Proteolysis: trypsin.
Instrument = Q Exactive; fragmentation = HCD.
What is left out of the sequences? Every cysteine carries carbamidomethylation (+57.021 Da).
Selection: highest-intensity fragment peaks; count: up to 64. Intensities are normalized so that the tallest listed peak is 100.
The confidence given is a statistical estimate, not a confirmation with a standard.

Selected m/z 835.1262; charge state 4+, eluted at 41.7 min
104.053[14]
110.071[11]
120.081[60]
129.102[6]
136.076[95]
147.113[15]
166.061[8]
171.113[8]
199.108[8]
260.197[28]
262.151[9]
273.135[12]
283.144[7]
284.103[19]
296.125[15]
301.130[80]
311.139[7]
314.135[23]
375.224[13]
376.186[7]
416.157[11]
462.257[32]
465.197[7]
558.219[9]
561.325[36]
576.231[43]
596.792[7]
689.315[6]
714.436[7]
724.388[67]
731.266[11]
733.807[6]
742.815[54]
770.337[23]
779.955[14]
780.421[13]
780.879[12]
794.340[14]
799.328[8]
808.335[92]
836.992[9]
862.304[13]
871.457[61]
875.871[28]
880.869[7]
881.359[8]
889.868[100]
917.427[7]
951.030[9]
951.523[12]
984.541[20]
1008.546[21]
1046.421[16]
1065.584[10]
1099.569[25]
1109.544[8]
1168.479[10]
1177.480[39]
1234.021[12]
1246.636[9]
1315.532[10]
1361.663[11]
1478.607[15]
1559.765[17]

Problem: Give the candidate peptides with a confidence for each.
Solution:
* YHN[Deamidated]GEEMPARPSNMYPTN[Deamidated]FDLFYVSDIK (prob. 98%)

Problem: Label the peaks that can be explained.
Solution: b15^2 (889.87) | Y immonium (136.08) | b14^2 (808.34) | b2 (301.13) | y6 (724.39) | y7 (871.46) | F immonium (120.08) | b13^2 (742.82) | internal PTN[Deamidated]FD (576.23) | b20^2 (1177.48) | y5 (561.33) | y4 (462.26) | y2 (260.20) | y9 (1099.57) | internal PTN[Deamidated] (314.14) | y8 (984.54) | y13 (1559.77) | y1 (147.11) | internal PTN[Deamidated]-H2O (296.13) | M immonium (104.05) | b7 (862.30) | y3 (375.22) | b21^2 (1234.02) | a2 (273.14) | b3 (416.16) | H immonium (110.07) | y11 (1361.66) | b6 (731.27) | b10-H2O (1168.48) | y10 (1246.64) | internal PT (199.11) | internal PT-CO (171.11) | b15-NH3^2 (881.36) | b14-H2O^2 (799.33) | internal FY-CO (283.14) | b15-H2O^2 (880.87) | internal FY (311.14) | internal FDL (376.19) | internal YVSD (465.20) | b13-H2O^2 (733.81) | y1-H2O (129.10) | internal PTN[Deamidated]FDL (689.32)

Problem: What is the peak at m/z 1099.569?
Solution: m/z 1099.569 is identified as y9, representing the last 9 residues (DLFYVSDIK), charge 1+.